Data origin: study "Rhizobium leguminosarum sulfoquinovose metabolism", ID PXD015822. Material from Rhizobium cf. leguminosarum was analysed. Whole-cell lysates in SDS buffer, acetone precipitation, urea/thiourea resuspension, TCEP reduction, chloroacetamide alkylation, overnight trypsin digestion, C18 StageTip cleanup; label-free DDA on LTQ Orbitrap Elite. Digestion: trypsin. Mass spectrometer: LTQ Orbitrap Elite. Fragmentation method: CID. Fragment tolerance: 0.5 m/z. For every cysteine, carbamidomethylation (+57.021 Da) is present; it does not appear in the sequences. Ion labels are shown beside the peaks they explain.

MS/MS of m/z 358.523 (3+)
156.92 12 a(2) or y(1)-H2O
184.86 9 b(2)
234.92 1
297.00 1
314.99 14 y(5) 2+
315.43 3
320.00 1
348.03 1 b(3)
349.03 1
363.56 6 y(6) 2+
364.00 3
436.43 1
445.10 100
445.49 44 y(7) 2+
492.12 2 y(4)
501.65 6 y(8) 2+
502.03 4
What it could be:
1. ALYPHMSVR [0.98]
Molecular formula: C48H76N14O12S; Theoretical neutral mass: 1072.5488 Da; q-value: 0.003; Measured neutral mass: 1072.547 Da; Cleavage: one end was not made by the enzyme